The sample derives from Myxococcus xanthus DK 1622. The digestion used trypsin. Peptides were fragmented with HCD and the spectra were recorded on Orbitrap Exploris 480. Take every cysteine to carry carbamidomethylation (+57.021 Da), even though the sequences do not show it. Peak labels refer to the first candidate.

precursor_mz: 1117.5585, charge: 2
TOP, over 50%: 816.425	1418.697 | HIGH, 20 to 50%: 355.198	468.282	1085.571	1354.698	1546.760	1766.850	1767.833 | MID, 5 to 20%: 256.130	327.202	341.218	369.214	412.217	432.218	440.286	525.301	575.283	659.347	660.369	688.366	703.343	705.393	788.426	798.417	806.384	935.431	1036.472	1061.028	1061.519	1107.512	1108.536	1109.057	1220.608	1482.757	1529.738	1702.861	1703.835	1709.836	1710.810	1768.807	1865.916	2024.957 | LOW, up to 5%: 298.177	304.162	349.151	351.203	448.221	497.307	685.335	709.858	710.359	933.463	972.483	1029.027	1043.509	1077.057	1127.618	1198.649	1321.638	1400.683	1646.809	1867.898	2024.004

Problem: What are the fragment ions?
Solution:
m/z 304.16: y2
m/z 432.22: y3
m/z 659.35: y6
m/z 806.38: y7
m/z 935.43: y8
m/z 1036.47: y9
m/z 1107.51: y10
m/z 1220.61: y11
m/z 1321.64: y12
m/z 1418.70: y13
m/z 709.86: y13++
m/z 1546.76: y14
m/z 1709.84: y15
m/z 1766.85: y16
m/z 1865.92: y17
m/z 933.46: y17++
m/z 2024.00: y19
m/z 1061.03: y20++
m/z 298.18: b3
m/z 369.21: b4
m/z 468.28: b5
m/z 525.30: b6
m/z 688.37: b7
m/z 816.43: b8
m/z 1127.62: b11
m/z 1198.65: b12
m/z 972.48: y9-CH4SO
m/z 1043.51: y10-CH4SO
m/z 1354.70: y13-CH4SO
m/z 1400.68: y13-H2O
m/z 1482.76: y14-CH4SO
m/z 1529.74: y14-NH3
m/z 1029.03: y20-CH4SO++
m/z 351.20: b4-H2O
m/z 798.42: b8-H2O
m/z 341.22: a4
m/z 440.29: a5
m/z 497.31: a6
m/z 660.37: a7
m/z 1108.54: precursor-H2O++
m/z 1109.06: precursor-NH3++
m/z 256.13: PSA internal
m/z 349.15: GYQ internal
m/z 355.20: PSAV internal
m/z 412.22: PSAVG internal
m/z 448.22: VGYQ internal
m/z 575.28: PSAVGY internal
m/z 710.36: y13++ 13C

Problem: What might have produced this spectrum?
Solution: IPSAVGYQPTLATEM(ox)GGLQER [near certain, 99%]

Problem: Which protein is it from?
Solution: ATP synthase subunit beta (atpD, Q1CX36), residues 280 to 300.